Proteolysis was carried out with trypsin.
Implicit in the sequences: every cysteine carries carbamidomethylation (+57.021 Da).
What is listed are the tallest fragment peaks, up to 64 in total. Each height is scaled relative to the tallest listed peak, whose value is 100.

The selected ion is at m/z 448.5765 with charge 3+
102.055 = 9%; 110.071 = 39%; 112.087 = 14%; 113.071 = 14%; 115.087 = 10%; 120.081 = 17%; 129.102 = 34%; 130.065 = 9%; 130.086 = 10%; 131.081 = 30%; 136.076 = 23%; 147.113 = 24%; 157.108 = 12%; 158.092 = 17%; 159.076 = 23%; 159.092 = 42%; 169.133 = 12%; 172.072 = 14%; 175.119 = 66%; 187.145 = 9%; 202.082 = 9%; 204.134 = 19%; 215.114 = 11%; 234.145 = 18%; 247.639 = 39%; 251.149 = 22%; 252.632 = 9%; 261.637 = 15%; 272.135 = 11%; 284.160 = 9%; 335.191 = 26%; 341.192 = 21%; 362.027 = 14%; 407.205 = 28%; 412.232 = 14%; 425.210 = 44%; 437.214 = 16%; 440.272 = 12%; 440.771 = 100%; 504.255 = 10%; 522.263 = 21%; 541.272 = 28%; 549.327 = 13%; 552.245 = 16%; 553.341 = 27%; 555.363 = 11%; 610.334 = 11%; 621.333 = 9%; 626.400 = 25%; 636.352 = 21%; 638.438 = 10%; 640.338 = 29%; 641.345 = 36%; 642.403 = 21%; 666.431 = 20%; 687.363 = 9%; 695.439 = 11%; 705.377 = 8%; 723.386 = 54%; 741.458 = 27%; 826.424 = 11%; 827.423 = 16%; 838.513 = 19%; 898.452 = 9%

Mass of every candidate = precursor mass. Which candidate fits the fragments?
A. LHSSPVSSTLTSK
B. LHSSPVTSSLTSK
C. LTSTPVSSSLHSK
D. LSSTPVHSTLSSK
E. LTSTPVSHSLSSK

The peptide is LHSSPVSSTLTSK (A). The b and y ion matches total 11 for A, 9 for B, 2 for C, 2 for D and 2 for E.

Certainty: near certain, 99%
Peak identities: 110.071 immonium H, 129.102 y1-H2O, 130.086 y1-NH3, 147.113 y1, 159.092 y3-H2O(2+), 234.145 y2, 251.149 b2, 252.632 b5-H2O(2+), 261.637 b5(2+), 284.160 SPV internal, 335.191 y3, 407.205 b4-H2O, 425.210 b4, 504.255 b5-H2O, 522.263 b5, 549.327 y5, 621.333 b6, 636.352 y6, 705.377 y7-H2O, 723.386 y7
Probably mixed in: ASNGDAWVEAHGK (3+), giving 159.076 b2, 204.134 y2, 341.192 y3, 412.232 y4, 541.272 y5, 640.338 y6